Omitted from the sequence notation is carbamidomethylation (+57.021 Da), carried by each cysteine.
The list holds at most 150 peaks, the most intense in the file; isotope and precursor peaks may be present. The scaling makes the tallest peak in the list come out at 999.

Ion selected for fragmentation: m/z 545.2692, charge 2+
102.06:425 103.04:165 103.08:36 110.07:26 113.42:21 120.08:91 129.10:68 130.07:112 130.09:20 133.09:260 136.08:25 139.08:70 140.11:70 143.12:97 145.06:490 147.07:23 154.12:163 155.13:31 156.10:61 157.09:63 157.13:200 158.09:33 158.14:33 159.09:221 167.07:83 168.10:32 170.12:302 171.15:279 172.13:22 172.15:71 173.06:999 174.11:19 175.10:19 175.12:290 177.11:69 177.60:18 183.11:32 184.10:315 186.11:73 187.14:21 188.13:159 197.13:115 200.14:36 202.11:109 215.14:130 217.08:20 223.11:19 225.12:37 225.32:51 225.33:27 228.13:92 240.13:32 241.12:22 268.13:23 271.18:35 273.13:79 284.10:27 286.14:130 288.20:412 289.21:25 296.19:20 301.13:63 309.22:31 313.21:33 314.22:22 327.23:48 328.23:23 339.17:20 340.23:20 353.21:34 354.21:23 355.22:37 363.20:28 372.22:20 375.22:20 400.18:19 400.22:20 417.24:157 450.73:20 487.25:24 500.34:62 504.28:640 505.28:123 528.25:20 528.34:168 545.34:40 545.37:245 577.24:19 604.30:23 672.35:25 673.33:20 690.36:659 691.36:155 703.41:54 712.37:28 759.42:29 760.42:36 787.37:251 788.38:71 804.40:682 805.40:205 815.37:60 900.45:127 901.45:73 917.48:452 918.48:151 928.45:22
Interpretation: (+43.01)-ELNWSELR
Confidence in the match: fairly high
Alternative assignments: nothing close
Elemental formula: C47H72N14O16
Theoretical neutral mass: 1088.5251 Da
Share of listed intensity explained: 60%
Bonds covered: 7 of 7
Source protein: Glycerol-3-phosphate dehydrogenase, mitochondrial (Gpd2, Q64521)
Position in protein: 580-587
Fragment annotation: {"102.06": "E immonium", "145.06": "a1", "158.09": "y1-NH3", "159.09": "W immonium", "173.06": "b1", "175.12": "y1", "200.14": "internal LN-CO", "217.08": "internal SE", "228.13": "internal LN", "268.13": "b2-H2O", "271.18": "y2-NH3", "273.13": "internal NW-CO", "286.14": "b2", "288.20": "y2", "289.21": "y2 iso1", "301.13": "internal NW", "400.18": "b3", "400.22": "y3-NH3", "417.24": "y3", "450.73": "y7-NH3^2", "487.25": "y4-NH3", "504.28": "y4", "505.28": "y4 iso1", "672.35": "y5-H2O", "673.33": "y5-NH3", "690.36": "y5", "691.36": "y5 iso1", "787.37": "y6-NH3", "788.38": "y6-NH3 iso1", "804.40": "y6", "805.40": "y6 iso1", "900.45": "y7-NH3", "901.45": "y7-NH3 iso1", "917.48": "y7", "918.48": "y7 iso1"}

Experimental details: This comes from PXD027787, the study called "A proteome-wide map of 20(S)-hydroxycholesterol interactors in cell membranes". Species of origin: Mus musculus. Recorded for this sample: strain: NIH3T3; material: cell lysate; extract: biotinylated 20(S)-hydroxycholesterol probe pulldown. The sample was digested using trypsin. Peptide fragmentation: HCD.